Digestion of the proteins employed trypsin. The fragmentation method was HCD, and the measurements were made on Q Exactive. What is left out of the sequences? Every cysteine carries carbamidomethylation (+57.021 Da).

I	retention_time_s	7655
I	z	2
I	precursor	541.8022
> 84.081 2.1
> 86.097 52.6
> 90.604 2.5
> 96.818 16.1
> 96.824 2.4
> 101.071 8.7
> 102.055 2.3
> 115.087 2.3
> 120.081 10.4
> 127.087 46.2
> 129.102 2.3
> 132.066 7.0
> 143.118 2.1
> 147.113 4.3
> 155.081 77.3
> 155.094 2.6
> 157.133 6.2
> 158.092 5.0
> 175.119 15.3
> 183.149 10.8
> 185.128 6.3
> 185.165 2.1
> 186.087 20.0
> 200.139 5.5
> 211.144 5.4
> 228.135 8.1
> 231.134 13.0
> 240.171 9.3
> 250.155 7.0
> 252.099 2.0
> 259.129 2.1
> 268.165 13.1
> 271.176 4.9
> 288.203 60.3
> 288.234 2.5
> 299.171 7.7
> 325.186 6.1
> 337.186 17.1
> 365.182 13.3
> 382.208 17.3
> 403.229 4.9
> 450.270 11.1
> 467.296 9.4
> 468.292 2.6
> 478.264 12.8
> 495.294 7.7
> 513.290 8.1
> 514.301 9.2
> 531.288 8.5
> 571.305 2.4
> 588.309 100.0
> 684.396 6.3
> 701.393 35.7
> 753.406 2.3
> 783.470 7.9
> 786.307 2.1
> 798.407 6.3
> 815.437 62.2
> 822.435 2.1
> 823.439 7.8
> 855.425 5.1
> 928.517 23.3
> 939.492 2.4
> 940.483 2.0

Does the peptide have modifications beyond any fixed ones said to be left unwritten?
None.

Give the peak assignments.
* 86.097 = imm. L/I
* 101.071 = imm. Q
* 127.087 = a2
* 155.081 = b2
* 158.092 = y1-NH3
* 175.119 = y1
* 183.149 = int PL-CO
* 186.087 = int GQ
* 200.139 = int LN-CO
* 211.144 = int PL
* 228.135 = int LN
* 240.171 = a3
* 250.155 = b3-H2O
* 268.165 = b3
* 271.176 = y2-NH3
* 288.203 = y2
* 299.171 = int IGQ
* 325.186 = int PLN
* 365.182 = b4-NH3
* 382.208 = b4
* 403.229 = y3
* 467.296 = a5
* 478.264 = b5-NH3
* 495.294 = b5
* 513.290 = y9^2
* 531.288 = y4
* 588.309 = y5
* 701.393 = y6
* 798.407 = y7-NH3
* 815.437 = y7
* 928.517 = y8

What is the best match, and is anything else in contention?
GPLNIGQDLR, probability 0.99

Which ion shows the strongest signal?
At m/z 588.309: y5, corresponding to the last 5 residues (GQDLR), charge 1+.

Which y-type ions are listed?
y1, y2, y3, y4, y5, y6, y7, y8 and y9.